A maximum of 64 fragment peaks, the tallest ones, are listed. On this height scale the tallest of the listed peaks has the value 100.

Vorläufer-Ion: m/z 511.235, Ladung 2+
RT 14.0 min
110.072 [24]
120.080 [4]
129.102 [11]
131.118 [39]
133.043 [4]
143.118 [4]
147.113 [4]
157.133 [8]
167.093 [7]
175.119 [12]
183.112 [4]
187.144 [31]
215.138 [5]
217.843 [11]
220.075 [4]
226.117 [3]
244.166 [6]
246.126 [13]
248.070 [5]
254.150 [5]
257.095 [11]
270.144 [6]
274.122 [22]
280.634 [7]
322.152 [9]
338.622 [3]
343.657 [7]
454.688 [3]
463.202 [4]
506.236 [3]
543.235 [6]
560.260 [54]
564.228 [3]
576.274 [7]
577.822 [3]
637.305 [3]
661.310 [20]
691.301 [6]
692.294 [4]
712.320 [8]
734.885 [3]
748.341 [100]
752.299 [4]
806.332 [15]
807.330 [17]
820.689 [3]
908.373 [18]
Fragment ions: 175.119 = y1 | 560.260 = y4 | 280.634 = y4^2 | 661.310 = y5 | 748.341 = y6 | 908.373 = y7 | 454.688 = y7^2 | 274.122 = b2 | 543.235 = y4-NH3 | 322.152 = y5-H2O^2 | 246.126 = a2 | 220.075 = internal-C[Carbamidomethyl]S-CO | 226.117 = internal-PQ | 248.070 = internal-C[Carbamidomethyl]S | 133.043 = immonium C(cam)
Hits:
1) LC[Carbamidomethyl]STPQC[Carbamidomethyl]R | high, 99%
Modifications: carbamidomethylation on C2 and carbamidomethylation on C7
Theoretical neutral mass: 1020.4481 Da
Organism: Homo sapiens
Residues whose order the peaks leave open: P5-C7

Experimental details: Sample from Homo sapiens. The peptides result from digestion with trypsin. Tandem mass spectra were obtained on Q Exactive by means of HCD fragmentation.